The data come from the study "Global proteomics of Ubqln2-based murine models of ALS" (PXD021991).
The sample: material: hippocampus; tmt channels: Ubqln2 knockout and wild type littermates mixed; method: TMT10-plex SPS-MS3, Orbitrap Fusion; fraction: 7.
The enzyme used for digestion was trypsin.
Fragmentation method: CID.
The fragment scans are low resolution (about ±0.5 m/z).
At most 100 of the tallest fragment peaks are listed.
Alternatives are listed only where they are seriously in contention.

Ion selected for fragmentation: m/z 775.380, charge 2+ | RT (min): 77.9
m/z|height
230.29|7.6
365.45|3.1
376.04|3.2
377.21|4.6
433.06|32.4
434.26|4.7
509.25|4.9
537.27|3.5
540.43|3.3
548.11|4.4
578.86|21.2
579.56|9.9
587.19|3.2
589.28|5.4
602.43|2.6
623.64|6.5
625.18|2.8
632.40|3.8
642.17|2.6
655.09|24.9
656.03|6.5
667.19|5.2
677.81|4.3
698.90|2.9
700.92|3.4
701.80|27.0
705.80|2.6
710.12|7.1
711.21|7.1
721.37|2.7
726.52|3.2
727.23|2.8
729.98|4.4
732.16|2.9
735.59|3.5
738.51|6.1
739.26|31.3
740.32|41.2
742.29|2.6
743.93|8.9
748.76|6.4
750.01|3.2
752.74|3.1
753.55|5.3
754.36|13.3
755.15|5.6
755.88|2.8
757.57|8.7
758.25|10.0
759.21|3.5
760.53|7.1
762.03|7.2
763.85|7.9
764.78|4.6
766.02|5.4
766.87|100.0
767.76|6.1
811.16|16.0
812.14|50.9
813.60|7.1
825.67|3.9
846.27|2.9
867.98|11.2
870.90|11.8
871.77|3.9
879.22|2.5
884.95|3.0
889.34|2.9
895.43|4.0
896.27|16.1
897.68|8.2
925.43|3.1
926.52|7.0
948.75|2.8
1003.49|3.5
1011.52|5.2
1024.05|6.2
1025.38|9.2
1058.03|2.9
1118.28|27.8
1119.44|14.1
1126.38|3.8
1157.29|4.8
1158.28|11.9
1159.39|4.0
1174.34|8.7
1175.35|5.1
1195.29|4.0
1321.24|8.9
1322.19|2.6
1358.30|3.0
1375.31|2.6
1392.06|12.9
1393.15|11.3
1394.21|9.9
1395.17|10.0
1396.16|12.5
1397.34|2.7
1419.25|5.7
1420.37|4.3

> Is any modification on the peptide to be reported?
Yes, the peptide is modified: a TMT 6/10/11-plex tag on the N-terminus.

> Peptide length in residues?
Number of residues: 11.

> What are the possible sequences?
(+229.16)-YGSSDWVTSYR
Reliability: 95%

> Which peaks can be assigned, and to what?
* 537.27 = b3
* 579.56 = y10++
* 625.18 = y5
* 721.37 = b5-H2O
* 739.26 = b5
* 811.16 = y6
* 925.43 = b6
* 926.52 = y7